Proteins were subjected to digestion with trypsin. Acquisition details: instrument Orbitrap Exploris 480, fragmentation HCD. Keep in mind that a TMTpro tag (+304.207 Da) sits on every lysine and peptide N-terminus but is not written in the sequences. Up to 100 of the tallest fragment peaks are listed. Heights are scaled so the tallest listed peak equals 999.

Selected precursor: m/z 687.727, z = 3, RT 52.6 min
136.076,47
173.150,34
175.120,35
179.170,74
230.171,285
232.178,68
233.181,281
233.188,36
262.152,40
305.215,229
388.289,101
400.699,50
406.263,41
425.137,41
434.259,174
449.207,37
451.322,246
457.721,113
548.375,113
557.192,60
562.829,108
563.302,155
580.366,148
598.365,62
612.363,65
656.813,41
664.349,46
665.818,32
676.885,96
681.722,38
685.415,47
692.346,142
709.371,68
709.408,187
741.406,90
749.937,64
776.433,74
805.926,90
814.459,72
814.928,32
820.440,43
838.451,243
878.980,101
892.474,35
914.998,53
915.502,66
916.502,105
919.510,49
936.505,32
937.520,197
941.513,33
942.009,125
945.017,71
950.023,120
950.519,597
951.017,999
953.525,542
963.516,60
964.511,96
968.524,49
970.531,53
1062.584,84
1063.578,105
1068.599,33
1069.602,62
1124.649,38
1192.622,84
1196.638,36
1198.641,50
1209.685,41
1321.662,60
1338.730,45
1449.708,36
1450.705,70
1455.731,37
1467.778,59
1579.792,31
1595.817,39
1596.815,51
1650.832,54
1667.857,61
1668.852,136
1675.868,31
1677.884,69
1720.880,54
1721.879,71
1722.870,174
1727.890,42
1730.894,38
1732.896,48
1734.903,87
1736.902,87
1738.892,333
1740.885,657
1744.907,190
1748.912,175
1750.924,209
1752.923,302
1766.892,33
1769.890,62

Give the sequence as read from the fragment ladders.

Precursor m/z 687.727, charge 3+, neutral mass 2060.159 Da.

The y-ion series, read from the C-terminus, with a start of 19.018 (water plus a proton):
y1 451.322: +432.304 = K(+304.21)
y2 580.366: +129.044 = E
y3 709.408: +129.042 = E
y4 838.451: +129.043 = E
y5 937.520: +99.069 = V
Between the last y ion and the whole peptide (MH+): 1123.65 = residues left unassigned

b series | from N-terminus | start H+ (1.007):
b1 434.259: +433.252 = E with the terminal +304.21
b2 563.302: +129.043 = E
b3 692.346: +129.044 = E
b4 1124.649: +432.303 = K(+304.21)

We match the spectrum to EEEKVEEEK, calculated mass 2060.146 Da.

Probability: 99%
Fragment ions:
305.215  whole tag
406.263  a1+
434.259  b1+
451.322  y1+
562.829  b4++
563.302  b2+
580.366  y2+
612.363  b5++
664.349  a3+
676.885  b6++
681.722  precursor-H2O+++
685.415  y6++
692.346  b3+
709.408  y3+
741.406  b7++
749.937  y7++
805.926  b8++
814.459  y8++
820.440  y4-H2O+
838.451  y4+
919.510  y5-H2O+
937.520  y5+
1124.649  b4+